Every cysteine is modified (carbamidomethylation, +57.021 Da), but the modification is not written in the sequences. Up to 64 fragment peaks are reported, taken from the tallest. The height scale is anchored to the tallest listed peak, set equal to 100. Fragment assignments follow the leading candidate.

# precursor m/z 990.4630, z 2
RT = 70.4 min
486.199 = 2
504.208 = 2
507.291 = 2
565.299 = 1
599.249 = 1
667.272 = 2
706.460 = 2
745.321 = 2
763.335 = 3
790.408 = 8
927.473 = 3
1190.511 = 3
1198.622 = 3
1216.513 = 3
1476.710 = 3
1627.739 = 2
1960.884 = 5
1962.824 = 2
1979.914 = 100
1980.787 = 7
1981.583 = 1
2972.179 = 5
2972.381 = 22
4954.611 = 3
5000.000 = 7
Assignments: 507.291 = y4+, 790.408 = y7+, 927.473 = y8+, 1198.622 = y11+, 1476.710 = y13+, 504.208 = b5+, 667.272 = b6+, 1190.511 = b11+, 486.199 = b5-H2O+, 1979.914 = precursor+
Sequences that fit:
* [-17.0265]-QFSSAYDTGLHPADFVNK [90%]
Elemental formula: C90H126N22O29
Monoisotopic mass: 1978.9061 Da
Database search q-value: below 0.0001
Neutral mass: 1978.911 Da

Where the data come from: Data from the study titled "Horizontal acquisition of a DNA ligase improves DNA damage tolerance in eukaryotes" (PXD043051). Sample origin: Adineta vaga. Sample conditions: material: whole animal soluble protein extract. Enzyme used for proteolysis: trypsin. The data come from timsTOF Pro.